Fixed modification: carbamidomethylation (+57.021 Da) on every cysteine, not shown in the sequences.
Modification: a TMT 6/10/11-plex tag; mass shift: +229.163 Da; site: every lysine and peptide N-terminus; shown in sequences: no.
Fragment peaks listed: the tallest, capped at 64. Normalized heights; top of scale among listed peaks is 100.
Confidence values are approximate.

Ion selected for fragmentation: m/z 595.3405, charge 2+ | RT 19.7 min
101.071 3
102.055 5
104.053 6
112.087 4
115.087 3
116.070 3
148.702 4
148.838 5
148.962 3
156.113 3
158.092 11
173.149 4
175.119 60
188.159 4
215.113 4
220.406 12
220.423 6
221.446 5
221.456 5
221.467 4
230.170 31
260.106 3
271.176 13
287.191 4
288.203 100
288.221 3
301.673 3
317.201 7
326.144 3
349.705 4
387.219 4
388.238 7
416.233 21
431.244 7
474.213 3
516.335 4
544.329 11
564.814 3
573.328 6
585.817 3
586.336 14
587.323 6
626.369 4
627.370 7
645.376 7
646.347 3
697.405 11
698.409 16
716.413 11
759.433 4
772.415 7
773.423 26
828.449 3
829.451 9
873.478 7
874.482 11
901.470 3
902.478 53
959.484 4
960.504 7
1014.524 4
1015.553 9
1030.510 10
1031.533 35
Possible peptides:
- SNLTAGEIR	high, 99%
Mods: only the fixed ones
Theoretical neutral mass: 1188.6665 Da
Precursor error: -0.1 ppm
Explained intensity: 59%
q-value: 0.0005
Residues the ladder does not order: G6-E7
What each peak is: {"y1": 175.119, "y2": 288.203, "y6": 646.347, "y7": 759.433, "y8": 873.478, "b1": 317.201, "b2": 431.244, "b3": 544.329, "b4": 645.376, "b5": 716.413, "b7": 902.478, "b8": 1015.553, "y1-17": 158.092, "y2-17": 271.176, "b4-18": 627.370, "b5-18": 698.409, "a3": 516.335, "a7": 874.482, "precursor-18^2": 586.336, "immonium E": 102.055, "immonium R-17": 112.087, "cleaved tag": 230.170}
Probable second peptide in the scan: GEPLAMQGR/2 at m/z 594.32, with b2 416.233, b4 626.369, b5 697.405, y7 772.415, b6 828.449

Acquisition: Origin (species): Oceanidesulfovibrio marinus. The sample: run type: fraction series; strain: CS1; material: cells. Digestion: trypsin. The instrument was Q Exactive Plus, and the fragmentation method was HCD.